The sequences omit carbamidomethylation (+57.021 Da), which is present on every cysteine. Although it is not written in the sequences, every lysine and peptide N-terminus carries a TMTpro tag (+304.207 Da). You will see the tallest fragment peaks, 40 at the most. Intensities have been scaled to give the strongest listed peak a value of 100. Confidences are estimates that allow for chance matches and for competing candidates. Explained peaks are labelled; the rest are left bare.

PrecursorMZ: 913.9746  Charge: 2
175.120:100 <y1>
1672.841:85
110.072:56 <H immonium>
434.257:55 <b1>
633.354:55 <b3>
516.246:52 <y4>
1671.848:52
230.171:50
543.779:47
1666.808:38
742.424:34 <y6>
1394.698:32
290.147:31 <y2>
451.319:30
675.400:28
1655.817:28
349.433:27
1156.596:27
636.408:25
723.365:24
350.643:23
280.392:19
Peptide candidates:
- EAQHWELLPEDR	99%
Modifications: only the fixed ones; Calculated mass: 1825.9284 Da; Intensity explained: 42%; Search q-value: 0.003; From protein: Semaphorin-7A (Sema7a, Q9QUR8); Species: Mus musculus; Precursor neutral mass: 1825.935 Da

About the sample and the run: The biological material was derived from Mus musculus. The sample: material: medial prefrontal cortex. The peptides come from proteins digested with trypsin. Acquired on Orbitrap Fusion Lumos.